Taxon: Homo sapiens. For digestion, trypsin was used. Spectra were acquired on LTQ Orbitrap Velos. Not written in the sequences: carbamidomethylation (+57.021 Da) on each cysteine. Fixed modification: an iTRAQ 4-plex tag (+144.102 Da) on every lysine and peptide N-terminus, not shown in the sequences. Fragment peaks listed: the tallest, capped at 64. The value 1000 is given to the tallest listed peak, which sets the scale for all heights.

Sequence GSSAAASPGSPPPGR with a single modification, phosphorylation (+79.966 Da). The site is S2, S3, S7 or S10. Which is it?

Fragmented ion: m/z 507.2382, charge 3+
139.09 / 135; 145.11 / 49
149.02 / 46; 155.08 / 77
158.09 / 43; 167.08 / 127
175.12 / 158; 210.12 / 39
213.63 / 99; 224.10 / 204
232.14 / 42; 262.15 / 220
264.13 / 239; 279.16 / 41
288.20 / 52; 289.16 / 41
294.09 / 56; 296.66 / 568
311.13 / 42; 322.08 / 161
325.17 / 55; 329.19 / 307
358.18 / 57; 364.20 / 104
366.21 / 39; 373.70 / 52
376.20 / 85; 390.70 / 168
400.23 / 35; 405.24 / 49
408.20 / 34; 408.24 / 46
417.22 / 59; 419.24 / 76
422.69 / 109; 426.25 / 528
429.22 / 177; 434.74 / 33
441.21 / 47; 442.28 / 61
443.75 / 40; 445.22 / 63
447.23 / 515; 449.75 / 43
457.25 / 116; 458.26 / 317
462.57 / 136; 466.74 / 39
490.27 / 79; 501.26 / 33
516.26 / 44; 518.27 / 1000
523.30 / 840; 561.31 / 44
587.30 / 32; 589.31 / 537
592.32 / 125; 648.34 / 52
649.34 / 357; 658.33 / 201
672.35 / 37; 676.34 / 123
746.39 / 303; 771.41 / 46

GSSAAASPGS[Phospho]PPPGR, modified at S10. When tested against y8++ at 422.69 and b7 at 676.34, the placement at S10 holds and the placement at S7 does not. Supporting ion data: b4 at 447.23, b5 at 518.27 and b6 at 589.31. Fit: S10, not S3. S10 fits b4 at 447.23, b5 at 518.27 and b6 at 589.31; the alternative, S2, fails to.

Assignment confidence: 0.99
Fragment annotation: 518.27 b5 | 523.30 y5 | 296.66 y6-H3PO4++ | 589.31 b6 | 426.25 y4 | 447.23 b4 | 649.34 y7-H3PO4 | 329.19 y3 | 746.39 y8-H3PO4 | 262.15 y5++ | 658.33 b7-H2O | 429.22 b4-H2O | 322.08 int PGS[Phospho] | 175.12 y1 | 592.32 y6-H3PO4 | 676.34 b7 | 422.69 y8++ | 213.63 y4++ | 376.20 b3 | 490.27 a5 | 155.08 int PG | 419.24 a4 | 417.22 y9-H3PO4++ | 358.18 b3-H2O | 325.17 y7-H3PO4++ | 373.70 y8-H3PO4++ | 648.34 a7 | 145.11 intact tag | 561.31 a6 | 158.09 y1-NH3 | 232.14 y2 | 289.16 b2